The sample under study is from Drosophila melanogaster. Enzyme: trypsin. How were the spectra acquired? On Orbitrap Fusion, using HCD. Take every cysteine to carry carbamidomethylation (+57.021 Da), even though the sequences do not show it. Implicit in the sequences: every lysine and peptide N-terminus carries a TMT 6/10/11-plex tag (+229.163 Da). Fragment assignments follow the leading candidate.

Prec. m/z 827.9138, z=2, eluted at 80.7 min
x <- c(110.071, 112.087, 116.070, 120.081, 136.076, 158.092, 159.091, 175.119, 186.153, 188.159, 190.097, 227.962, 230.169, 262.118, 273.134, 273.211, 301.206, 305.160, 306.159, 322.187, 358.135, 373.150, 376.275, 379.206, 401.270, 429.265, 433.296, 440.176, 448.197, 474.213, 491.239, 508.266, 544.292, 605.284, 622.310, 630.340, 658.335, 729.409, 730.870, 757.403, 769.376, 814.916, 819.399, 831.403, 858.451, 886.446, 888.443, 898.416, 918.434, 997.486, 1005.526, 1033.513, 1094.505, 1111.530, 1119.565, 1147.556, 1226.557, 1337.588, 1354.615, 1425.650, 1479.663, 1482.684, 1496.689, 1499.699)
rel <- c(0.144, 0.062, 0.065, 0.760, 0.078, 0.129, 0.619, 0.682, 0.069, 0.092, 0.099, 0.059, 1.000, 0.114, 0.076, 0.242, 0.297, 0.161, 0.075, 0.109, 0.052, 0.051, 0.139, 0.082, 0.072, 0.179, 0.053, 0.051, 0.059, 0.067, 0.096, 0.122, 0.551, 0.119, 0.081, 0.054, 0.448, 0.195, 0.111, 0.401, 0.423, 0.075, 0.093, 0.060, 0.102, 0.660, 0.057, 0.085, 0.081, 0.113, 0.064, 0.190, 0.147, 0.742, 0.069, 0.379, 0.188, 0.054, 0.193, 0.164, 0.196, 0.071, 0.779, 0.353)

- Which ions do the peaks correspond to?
  112.087 immonium R-NH3
120.081 immonium F
158.092 y1-NH3
159.091 immonium W
175.119 y1
230.169 whole tag
262.118 int FN
273.211 a1
301.206 b1
305.160 y2-NH3
322.187 y2
358.135 int QDN
401.270 a2
429.265 b2
448.197 int FNW
491.239 y3-NH3
508.266 y3
544.292 b3
605.284 y4-NH3
622.310 y4
630.340 a4
658.335 b4
729.409 a5
757.403 b5
769.376 y5
819.399 precursor-NH3^2
858.451 a6
886.446 b6
898.416 y6
997.486 y7
1005.526 a7
1033.513 b7
1094.505 y8-NH3
1111.530 y8
1119.565 a8
1147.556 b8
1226.557 y9
1337.588 y10-NH3
1354.615 y10

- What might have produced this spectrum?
  AQDNVEFNWFR
Reliability: confident

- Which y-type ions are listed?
  y1, y2, y3, y4, y5, y6, y7, y8, y9 and y10.

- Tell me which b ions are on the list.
  b1, b2, b3, b4, b5, b6, b7 and b8.